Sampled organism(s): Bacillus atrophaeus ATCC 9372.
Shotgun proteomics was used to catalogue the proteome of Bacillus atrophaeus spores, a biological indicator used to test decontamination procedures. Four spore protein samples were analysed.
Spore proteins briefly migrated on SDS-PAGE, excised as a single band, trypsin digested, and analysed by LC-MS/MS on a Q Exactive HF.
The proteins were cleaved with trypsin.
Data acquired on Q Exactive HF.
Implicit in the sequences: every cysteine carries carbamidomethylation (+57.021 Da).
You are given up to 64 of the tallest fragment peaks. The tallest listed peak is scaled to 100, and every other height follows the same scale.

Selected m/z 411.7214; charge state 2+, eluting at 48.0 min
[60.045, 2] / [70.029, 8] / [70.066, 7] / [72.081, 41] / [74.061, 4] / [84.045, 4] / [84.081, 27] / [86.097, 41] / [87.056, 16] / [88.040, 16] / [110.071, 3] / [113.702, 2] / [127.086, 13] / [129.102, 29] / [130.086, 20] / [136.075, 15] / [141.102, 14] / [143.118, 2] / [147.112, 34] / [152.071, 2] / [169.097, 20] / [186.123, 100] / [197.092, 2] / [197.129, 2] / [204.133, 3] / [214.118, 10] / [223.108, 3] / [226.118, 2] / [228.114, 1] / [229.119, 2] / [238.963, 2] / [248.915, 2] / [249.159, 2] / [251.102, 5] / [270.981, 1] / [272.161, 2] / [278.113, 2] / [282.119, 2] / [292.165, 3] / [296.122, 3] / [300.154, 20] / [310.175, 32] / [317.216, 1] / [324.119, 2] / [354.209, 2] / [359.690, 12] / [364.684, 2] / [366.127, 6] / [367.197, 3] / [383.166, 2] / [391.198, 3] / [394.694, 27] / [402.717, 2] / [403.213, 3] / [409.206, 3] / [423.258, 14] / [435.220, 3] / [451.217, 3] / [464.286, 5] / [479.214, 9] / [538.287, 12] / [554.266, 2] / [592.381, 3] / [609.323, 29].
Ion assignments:
- 186.123: a2
- 86.097: immonium L/I
- 72.081: immonium V
- 147.112: y1
- 310.175: y2
- 129.102: y1-H2O
- 609.323: y5
- 84.081: immonium K-NH3
- 130.086: y1-NH3
- 300.154: ADL internal
- 88.040: immonium D
- 87.056: a1
- 136.075: immonium Y
- 423.258: y3
- 538.287: y4
- 214.118: b2
- 292.165: y2-H2O
- 197.092: b2-NH3
- 402.717: prec-H2O++
- 229.119: DL internal
Rank 1: NVADLYK
Certainty: 99%
Lower-ranked matches: -
Modified residues: none | Chemical formula: C37H59N9O12 | Theoretical neutral mass: 821.4283 Da | Error: -0.1 ppm | Share of listed intensity explained: 69% | Neutral mass: 821.428 Da | Order not fixed by the main ion series: N1-V2